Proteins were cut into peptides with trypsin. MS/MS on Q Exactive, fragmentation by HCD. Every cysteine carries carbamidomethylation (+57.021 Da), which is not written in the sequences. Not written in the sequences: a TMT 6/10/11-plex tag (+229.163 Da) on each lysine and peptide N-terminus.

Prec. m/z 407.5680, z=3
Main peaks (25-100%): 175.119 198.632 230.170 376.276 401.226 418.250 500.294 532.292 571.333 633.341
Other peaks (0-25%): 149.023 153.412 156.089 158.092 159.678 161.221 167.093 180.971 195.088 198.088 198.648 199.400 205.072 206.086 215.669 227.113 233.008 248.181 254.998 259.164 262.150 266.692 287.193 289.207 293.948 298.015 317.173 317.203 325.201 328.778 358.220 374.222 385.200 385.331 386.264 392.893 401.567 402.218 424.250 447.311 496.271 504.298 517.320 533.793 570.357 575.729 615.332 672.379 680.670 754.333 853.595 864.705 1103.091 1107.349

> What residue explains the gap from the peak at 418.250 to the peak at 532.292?
The peaks are 114.042 apart, matching asparagine (N) with residue mass 114.043.

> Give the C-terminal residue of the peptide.
Arginine, R.

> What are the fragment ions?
{"158.092": "y1-NH3", "175.119": "y1", "230.170": "whole tag", "259.164": "y4^2", "289.207": "a1", "317.203": "b1", "401.226": "y3-NH3", "401.567": "precursor-H2O^3", "418.250": "b2", "500.294": "y4-NH3", "504.298": "a3", "517.320": "y4", "532.292": "b3", "571.333": "y5-NH3", "615.332": "b4-H2O", "633.341": "b4", "672.379": "y6-NH3"}

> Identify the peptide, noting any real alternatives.
STNTAVSRR
Reliability: firm

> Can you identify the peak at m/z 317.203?
Peak at m/z 317.203, assigned b1: the first residue (S), charge 1+.

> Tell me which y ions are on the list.
y1 and y4.

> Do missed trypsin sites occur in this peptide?
Uncut after R8; total 1.